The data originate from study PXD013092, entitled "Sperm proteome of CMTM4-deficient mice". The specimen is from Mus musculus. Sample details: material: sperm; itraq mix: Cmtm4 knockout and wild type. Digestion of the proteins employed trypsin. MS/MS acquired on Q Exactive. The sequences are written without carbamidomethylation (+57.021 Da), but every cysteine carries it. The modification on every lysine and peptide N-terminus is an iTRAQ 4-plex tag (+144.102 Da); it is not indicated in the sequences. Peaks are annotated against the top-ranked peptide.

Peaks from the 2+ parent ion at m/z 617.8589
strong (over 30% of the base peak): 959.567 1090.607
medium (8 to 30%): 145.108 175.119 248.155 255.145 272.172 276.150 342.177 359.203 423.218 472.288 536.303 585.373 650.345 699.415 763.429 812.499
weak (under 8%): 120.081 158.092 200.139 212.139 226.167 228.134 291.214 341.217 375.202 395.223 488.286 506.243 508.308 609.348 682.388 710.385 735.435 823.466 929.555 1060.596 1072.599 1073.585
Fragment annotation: 175.119 [y1 +R], 272.172 [y2 +P], 359.203 [y3 +S], 472.288 [y4 +L], 585.373 [y5 +L], 699.415 [y6 +N], 812.499 [y7 +L], 959.567 [y8 +F], 276.150 [b1 +M], 423.218 [b2 +F], 536.303 [b3 +L], 650.345 [b4 +N], 763.429 [b5 +L], 1060.596 [b8 +LSP], 158.092 [y1-NH3], 255.145 [y2-NH3], 342.177 [y3-NH3], 228.134 [y4-NH3²⁺], 682.388 [y6-NH3], 248.155 [a1], 395.223 [a2], 508.308 [a3], 735.435 [a5], 609.348 [precursor-NH3²⁺], 341.217 [internal LNL], 375.202 [internal FLN], 488.286 [internal FLNL], 120.081 [imm(F)], 145.108 [tag ion]
Candidates, best first:
* MFLNLLSPR, firm, 99%
Mods: only the fixed ones
Molecular formula: C54[13C]3H95N14[15N]O13S
Precursor mass error: +0.6 ppm
Matched intensity: 74%
Species: Mus musculus
Precursor neutral mass: 1233.703 Da
Stretches of unproven order: none